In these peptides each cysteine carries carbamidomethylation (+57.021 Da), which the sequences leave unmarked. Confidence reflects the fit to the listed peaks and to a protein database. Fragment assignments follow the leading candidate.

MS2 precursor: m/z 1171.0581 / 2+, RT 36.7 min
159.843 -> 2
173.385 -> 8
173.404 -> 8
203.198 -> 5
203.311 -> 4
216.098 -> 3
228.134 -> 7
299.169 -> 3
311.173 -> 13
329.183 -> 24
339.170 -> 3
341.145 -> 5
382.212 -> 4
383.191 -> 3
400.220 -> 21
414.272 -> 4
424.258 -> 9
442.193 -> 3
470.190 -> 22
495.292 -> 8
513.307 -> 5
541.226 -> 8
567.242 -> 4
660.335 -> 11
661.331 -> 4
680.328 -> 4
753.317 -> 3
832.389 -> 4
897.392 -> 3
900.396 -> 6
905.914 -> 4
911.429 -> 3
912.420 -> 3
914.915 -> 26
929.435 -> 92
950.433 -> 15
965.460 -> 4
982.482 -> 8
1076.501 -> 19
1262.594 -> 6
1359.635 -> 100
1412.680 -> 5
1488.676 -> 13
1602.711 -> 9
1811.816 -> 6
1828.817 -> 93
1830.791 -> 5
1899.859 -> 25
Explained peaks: 1359.635 y11; 1828.817 y15; 929.435 y8; 914.915 y15^2+; 1899.859 y16; 329.183 b3; 470.190 int. PENE; 400.220 int. NTIA; 1076.501 y9; 950.433 y16^2+; 1488.676 y12; 311.173 b3-H2O; 660.335 y5; 1602.711 y13; 424.258 b4-H2O; 982.482 b9; 495.292 b5-H2O; 228.134 b2; 1262.594 y10; 1811.816 y15-NH3; 1412.680 b12; 341.145 int. PEN; 513.307 b5; 905.914 y15-H2O^2+; 965.460 b9-NH3; 832.389 y7; 680.328 y11^2+; 567.242 int. PENEP; 911.429 y8-H2O; 912.420 y8-NH3; 216.098 int. NT
Interpretation: INTIAPENEPWFPGDEQVER
Confidence: 99%
Formula: C104H153N27O35 | Monoisotopic mass: 2340.1022 Da | Bond coverage: 12 of 19 | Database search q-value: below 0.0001 | Protein match: Pyruvate dehydrogenase E1 component (aceE, A0A0D8FY29) | Observed mass: 2340.102 Da | Order taken from the database: I1-N2, P6-E7, G14-D15, E16-R20

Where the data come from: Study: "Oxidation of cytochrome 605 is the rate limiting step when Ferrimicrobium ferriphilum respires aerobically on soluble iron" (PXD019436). This one is from Ferrimicrobium acidiphilum DSM 19497. Enzyme used for proteolysis: trypsin. Mass spectrometer: Orbitrap Fusion. Fragmentation method: HCD.